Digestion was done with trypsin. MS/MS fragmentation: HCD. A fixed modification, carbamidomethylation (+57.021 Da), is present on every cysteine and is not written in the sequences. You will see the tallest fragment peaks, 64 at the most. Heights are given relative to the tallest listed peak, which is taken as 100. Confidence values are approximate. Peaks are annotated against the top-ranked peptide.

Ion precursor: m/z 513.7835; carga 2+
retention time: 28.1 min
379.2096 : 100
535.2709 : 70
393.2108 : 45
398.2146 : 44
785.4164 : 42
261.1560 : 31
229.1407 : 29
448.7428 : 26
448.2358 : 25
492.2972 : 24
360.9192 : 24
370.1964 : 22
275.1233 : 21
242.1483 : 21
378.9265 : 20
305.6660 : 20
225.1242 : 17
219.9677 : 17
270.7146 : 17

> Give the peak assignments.
261.1560 → y2
398.2146 → y3
535.2709 → y4
785.4164 → y6
393.2108 → y6++
242.1483 → b2
379.2096 → b3
492.2972 → b4
225.1242 → b2-NH3
275.1233 → int(HH)

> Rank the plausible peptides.
IQHLHHNK (0.99)

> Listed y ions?
y2, y3, y4 and y6.

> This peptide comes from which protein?
Methyltransferase (B9G79_15210, A0A1Z3NBG3, Bdellovibrio bacteriovorus), residues 280 to 287.

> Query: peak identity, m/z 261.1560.
The ion y2 gives the peak at m/z 261.1560; it corresponds to the last 2 residues (NK), charge 1+.